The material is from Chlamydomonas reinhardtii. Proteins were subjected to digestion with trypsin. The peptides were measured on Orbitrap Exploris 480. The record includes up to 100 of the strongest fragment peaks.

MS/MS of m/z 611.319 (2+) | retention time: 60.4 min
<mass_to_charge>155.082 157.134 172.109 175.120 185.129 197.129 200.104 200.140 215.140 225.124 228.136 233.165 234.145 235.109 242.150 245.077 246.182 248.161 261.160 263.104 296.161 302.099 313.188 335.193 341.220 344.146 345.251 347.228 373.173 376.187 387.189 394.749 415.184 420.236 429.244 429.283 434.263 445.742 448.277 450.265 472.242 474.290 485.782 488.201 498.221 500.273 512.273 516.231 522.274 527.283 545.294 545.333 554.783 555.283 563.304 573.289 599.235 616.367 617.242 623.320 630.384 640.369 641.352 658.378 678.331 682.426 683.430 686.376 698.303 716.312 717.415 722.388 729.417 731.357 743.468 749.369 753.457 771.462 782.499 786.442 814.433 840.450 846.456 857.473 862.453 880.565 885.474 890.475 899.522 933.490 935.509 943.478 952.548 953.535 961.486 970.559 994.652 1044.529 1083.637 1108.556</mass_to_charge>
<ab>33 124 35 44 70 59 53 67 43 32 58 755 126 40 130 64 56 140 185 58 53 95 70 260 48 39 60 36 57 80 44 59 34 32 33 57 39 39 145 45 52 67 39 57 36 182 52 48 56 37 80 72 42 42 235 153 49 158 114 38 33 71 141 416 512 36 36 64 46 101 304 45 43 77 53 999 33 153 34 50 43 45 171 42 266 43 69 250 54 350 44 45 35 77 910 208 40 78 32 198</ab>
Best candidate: LFDETAAEVVK
Assignment confidence: 99%
Modified residues: none | Formula: C55H88N12O19 | Theoretical neutral mass: 1220.6289 Da | Explained intensity: 29% | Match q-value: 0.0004 | Protein: Uncharacterized protein (CHLRE_10g452450v5, A0A2K3DB95) | Taxon: Chlamydomonas reinhardtii
Peaks accounted for:
m/z 246.182: y2
m/z 345.251: y3
m/z 474.290: y4
m/z 545.333: y5
m/z 616.367: y6
m/z 717.415: y7
m/z 846.456: y8
m/z 961.486: y9
m/z 1108.556: y10
m/z 554.783: y10++
m/z 261.160: b2
m/z 376.187: b3
m/z 943.478: y9-H2O
m/z 472.242: y9-H2O++
m/z 233.165: a2
m/z 373.173: internal-ETAA
m/z 555.283: y10++ isotope